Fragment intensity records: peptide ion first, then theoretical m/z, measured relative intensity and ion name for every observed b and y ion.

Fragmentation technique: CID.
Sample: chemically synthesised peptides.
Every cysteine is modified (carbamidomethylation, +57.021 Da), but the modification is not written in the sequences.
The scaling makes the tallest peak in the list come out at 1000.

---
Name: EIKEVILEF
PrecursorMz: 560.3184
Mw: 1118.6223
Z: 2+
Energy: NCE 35
masses: [166.086, 243.134, 295.129, 300.174, 371.229, 408.213, 413.258, 439.255, 477.779, 495.797, 500.271, 521.297, 599.340, 620.365, 712.424, 749.408, 825.508, 877.503, 954.551, 990.587]
heights: [371, 578, 587, 10, 34, 1000, 83, 30, 711, 31, 23, 606, 306, 42, 604, 102, 739, 203, 657, 2]
assignment: ["y1", "b2", "y2", "b5^2", "b3", "y3", "b7^2", "y7^2", "b8^2", "y8^2", "b4", "y4", "b5", "y5", "b6", "y6", "b7", "y7", "b8", "y8"]

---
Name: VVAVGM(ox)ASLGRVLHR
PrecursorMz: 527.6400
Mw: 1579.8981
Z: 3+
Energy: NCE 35
masses: [156.593, 175.119, 199.144, 213.135, 270.181, 312.178, 369.230, 369.250, 425.262, 425.772, 426.271, 469.288, 524.330, 573.307, 578.324, 578.829, 606.835, 635.371, 644.344, 656.369, 680.431, 691.888, 731.376, 737.453, 741.422, 844.460, 850.537, 901.481, 937.569, 1008.606, 1057.582, 1156.651, 1269.735]
heights: [1, 17, 74, 9, 44, 3, 32, 32, 26, 26, 11, 28, 1, 6, 11, 13, 146, 12, 33, 150, 5, 1000, 29, 4, 38, 3, 2, 2, 1, 1, 1, 1, 1]
assignment: ["y2^2", "y1", "b2", "y3^2", "b3", "y2", "y6^2", "b4", "y3", "y7^2", "b5", "y8^2", "y4", "b6", "y10^2", "b12^2", "y11^2", "b13^2", "b7", "y12^2", "y5", "y13^2", "b8", "y6", "y14^2", "b9", "y7", "b10", "y8", "y9", "b11", "b12", "b13"]

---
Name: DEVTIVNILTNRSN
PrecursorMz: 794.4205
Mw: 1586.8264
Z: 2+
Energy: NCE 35
masses: [245.077, 344.145, 376.194, 409.230, 445.193, 490.237, 558.277, 572.328, 591.284, 622.852, 657.345, 672.386, 684.878, 704.369, 728.394, 736.907, 771.388, 817.453, 884.472, 931.496, 997.556, 1030.564, 1098.604, 1143.648, 1212.647, 1244.696, 1343.764, 1368.748, 1455.780]
heights: [47, 77, 153, 18, 85, 369, 195, 28, 781, 87, 386, 120, 1000, 606, 829, 26, 134, 135, 402, 776, 520, 646, 200, 139, 110, 163, 9, 537, 12]
assignment: ["b2", "b3", "y3", "y7^2", "b4", "y4", "b5", "y10^2", "y5", "y11^2", "b6", "y12^2", "b12^2", "y6", "b13^2", "y13^2", "b7", "y7", "b8", "y8", "b9", "y9", "b10", "y10", "b11", "y11", "y12", "b12", "b13"]

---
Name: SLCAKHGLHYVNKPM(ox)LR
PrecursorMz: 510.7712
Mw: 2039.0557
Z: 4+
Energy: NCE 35
masses: [175.119, 201.123, 218.123, 233.120, 252.127, 258.815, 266.649, 280.647, 288.203, 346.192, 349.176, 361.154, 377.687, 387.718, 389.862, 391.878, 429.573, 432.191, 434.229, 435.238, 437.252, 448.580, 460.900, 494.266, 502.758, 503.598, 518.784, 532.291, 535.949, 536.965, 560.644, 584.961, 587.313, 613.987, 622.655, 633.824, 643.856, 651.682, 660.386, 672.366, 690.846, 697.345, 740.896, 754.893, 774.429, 803.420, 804.943, 840.462, 867.451, 873.497, 876.937, 933.479, 1004.509, 1036.561, 1167.573, 1266.641]
heights: [12, 48, 12, 3, 10, 5, 56, 3, 6, 10, 12, 38, 20, 39, 20, 161, 19, 32, 31, 23, 53, 111, 583, 14, 433, 88, 60, 132, 21, 70, 292, 75, 113, 1000, 39, 22, 38, 58, 35, 66, 53, 6, 119, 61, 47, 3, 25, 1, 40, 12, 1, 1, 2, 8, 1, 5]
assignment: ["y1", "b2", "y3^2", "b6^3", "b7^3", "y6^3", "y4^2", "b5^2", "y2", "y8^3", "b6^2", "b3", "b7^2", "y6^2", "b10^3", "y9^3", "y10^3", "b4", "b8^2", "y3", "y7^2", "y11^3", "b12^3", "y12^3", "b9^2", "b13^3", "y8^2", "y4", "b14^3", "y13^3", "y14^3", "b15^3", "y9^2", "y15^3", "b16^3", "b11^2", "y10^2", "y16^3", "y5", "y11^2", "b12^2", "b6", "y12^2", "b13^2", "y6", "b14^2", "y13^2", "y14^2", "b8", "y7", "b15^2", "b16^2", "b9", "y8", "b10", "b11"]

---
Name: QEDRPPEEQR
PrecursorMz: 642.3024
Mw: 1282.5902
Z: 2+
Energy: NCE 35
masses: [258.108, 303.178, 313.648, 329.661, 362.175, 373.135, 378.188, 426.696, 432.220, 456.238, 513.752, 529.237, 555.247, 561.263, 578.273, 626.289, 658.315, 755.368, 852.385, 911.469, 981.427, 1026.496, 1109.486, 1155.539]
heights: [6, 511, 1, 6, 2, 4, 60, 8, 173, 1000, 744, 130, 15, 15, 22, 47, 46, 473, 214, 19, 505, 6, 79, 1]
assignment: ["b2", "y2", "b5^2", "y5^2", "b6^2", "b3", "y6^2", "b7^2", "y3", "y7^2", "y8^2", "b4", "b9^2", "y4", "y9^2", "b5", "y5", "y6", "b7", "y7", "b8", "y8", "b9", "y9"]

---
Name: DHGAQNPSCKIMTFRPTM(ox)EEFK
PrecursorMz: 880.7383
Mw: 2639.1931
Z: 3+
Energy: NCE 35
masses: [253.093, 255.109, 276.637, 294.181, 310.115, 381.152, 404.173, 423.224, 484.188, 509.210, 527.255, 552.266, 604.777, 623.253, 651.313, 670.298, 699.302, 716.834, 720.822, 773.376, 794.356, 800.349, 807.338, 872.406, 897.402, 917.438, 920.933, 960.954, 967.369, 971.457, 1009.481, 1044.974, 1053.503, 1066.502, 1095.464, 1109.495, 1130.532, 1166.050, 1174.017, 1194.561, 1208.548, 1247.551, 1301.620, 1339.588, 1432.660, 1545.744, 1587.704, 1833.870, 1840.858, 1920.902]
heights: [66, 3, 10, 131, 74, 49, 13, 36, 14, 48, 28, 16, 85, 177, 27, 56, 28, 69, 60, 73, 79, 35, 99, 52, 88, 148, 44, 40, 51, 42, 485, 30, 81, 207, 33, 323, 250, 365, 548, 1000, 48, 218, 20, 14, 25, 7, 6, 3, 7, 4]
assignment: ["b2", "b5^2", "y4^2", "y2", "b3", "b4", "b8^2", "y3", "b9^2", "b5", "y8^2", "y4", "b11^2", "b6", "y10^2", "b12^2", "y5", "y11^2", "b13^2", "y12^2", "b14^2", "y6", "b8", "b15^2", "y7", "y14^2", "b16^2", "y15^2", "b9", "b17^2", "y16^2", "b18^2", "y8", "y17^2", "b10", "b19^2", "y18^2", "y19^2", "b20^2", "y20^2", "b11", "b21^2", "y10", "b12", "y11", "y12", "b14", "y14", "b16", "y15"]

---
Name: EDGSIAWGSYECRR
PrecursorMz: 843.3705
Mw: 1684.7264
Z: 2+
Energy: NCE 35
masses: [245.077, 302.098, 331.220, 389.130, 464.209, 491.251, 502.214, 557.248, 573.251, 592.767, 620.293, 649.309, 692.825, 721.336, 756.315, 759.331, 778.849, 783.357, 816.352, 870.389, 903.384, 927.410, 1066.448, 1113.489, 1184.527, 1195.490, 1297.611, 1355.521, 1384.643, 1441.664, 1511.622, 1556.691]
heights: [1, 1, 2, 2, 4, 24, 1, 15, 2, 14, 2, 8, 10, 1000, 1, 4, 95, 4, 8, 2, 1, 9, 1, 5, 3, 4, 1, 1, 1, 1, 12, 2]
assignment: ["b2", "b3", "y2", "b4", "y7^2", "y3", "b5", "y8^2", "b6", "y9^2", "y4", "y10^2", "y11^2", "y12^2", "b13^2", "b7", "y13^2", "y5", "b8", "y6", "b9", "y7", "b10", "y8", "y9", "b11", "y10", "b12", "y11", "y12", "b13", "y13"]

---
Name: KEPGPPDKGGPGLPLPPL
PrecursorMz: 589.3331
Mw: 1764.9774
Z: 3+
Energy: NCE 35
masses: [178.102, 229.155, 255.140, 258.145, 303.666, 326.207, 355.198, 361.179, 412.219, 425.227, 439.292, 453.738, 482.248, 509.272, 523.324, 530.775, 536.344, 559.285, 580.837, 606.325, 615.828, 629.364, 664.354, 677.890, 720.896, 721.352, 754.927, 769.422, 803.503, 819.448, 849.446, 860.524, 906.468, 917.545, 1045.641, 1060.542, 1117.564, 1160.667]
heights: [2, 112, 1, 5, 4, 422, 2, 28, 1, 3, 3, 2, 8, 1, 12, 46, 38, 8, 43, 2, 56, 4, 7, 1, 940, 1000, 14, 234, 3, 14, 1, 1, 1, 3, 1, 1, 1, 1]
assignment: ["b3^2", "y2", "b5^2", "b2", "b6^2", "y3", "b3", "b7^2", "b4", "b8^2", "y4", "b9^2", "b10^2", "b5", "y11^2", "b11^2", "y5", "b12^2", "y12^2", "b6", "b13^2", "y13^2", "b14^2", "y14^2", "b15^2", "b7", "y16^2", "b16^2", "y8", "y17^2", "b8", "y9", "b9", "y10", "y11", "b11", "b12", "y12"]

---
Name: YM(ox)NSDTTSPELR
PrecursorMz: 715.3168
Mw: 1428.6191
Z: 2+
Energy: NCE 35
masses: [288.203, 311.106, 402.217, 417.246, 425.149, 503.246, 512.181, 514.298, 560.267, 601.330, 627.208, 633.785, 702.378, 728.256, 803.426, 829.303, 916.335, 918.453, 1005.485, 1013.388, 1119.528, 1142.431, 1255.515, 1266.563]
heights: [150, 234, 1, 23, 57, 1, 93, 1000, 6, 543, 211, 48, 362, 48, 425, 90, 195, 348, 219, 4, 816, 45, 44, 3]
assignment: ["y2", "b2", "y7^2", "y3", "b3", "y9^2", "b4", "y4", "y10^2", "y5", "b5", "y11^2", "y6", "b6", "y7", "b7", "b8", "y8", "y9", "b9", "y10", "b10", "b11", "y11"]